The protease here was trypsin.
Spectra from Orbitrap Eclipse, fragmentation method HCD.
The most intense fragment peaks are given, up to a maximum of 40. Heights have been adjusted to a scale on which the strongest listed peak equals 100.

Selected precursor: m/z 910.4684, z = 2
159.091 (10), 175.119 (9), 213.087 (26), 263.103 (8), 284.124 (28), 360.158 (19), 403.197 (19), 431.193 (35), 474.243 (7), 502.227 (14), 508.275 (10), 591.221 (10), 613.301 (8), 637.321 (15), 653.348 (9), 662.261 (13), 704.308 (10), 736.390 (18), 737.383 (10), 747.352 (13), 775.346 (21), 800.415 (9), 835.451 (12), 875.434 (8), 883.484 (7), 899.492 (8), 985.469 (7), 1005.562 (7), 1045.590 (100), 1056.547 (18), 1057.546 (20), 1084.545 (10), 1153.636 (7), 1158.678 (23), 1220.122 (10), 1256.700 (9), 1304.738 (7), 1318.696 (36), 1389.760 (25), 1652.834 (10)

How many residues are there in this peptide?
Length: 16 residues.

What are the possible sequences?
APDFAC[+57.0215]LPLVVEDFVK [99%]

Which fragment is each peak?
internal PD at 213.087, internal DF at 263.103, b(3) at 284.124, internal PDF at 360.158, a(4) at 403.197, b(4) at 431.193, b(5) at 502.227, y(4) at 508.275, internal PDFAC[+57.0215] at 591.221, y(5) at 637.321, internal PLVVED at 653.348, b(6) at 662.261, internal PDFAC[+57.0215]L at 704.308, y(6) at 736.390, a(7) at 747.352, b(7) at 775.346, y(7) at 835.451, b(9) at 985.469, y(9) at 1045.590, a(10) at 1056.547, a(10) isotope at 1057.546, b(10) at 1084.545, y(10) at 1158.678, y(11) at 1318.696, y(12) at 1389.760

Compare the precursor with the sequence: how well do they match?
The calculated m/z equals 910.4686; accordingly, the error equals -0.2 ppm.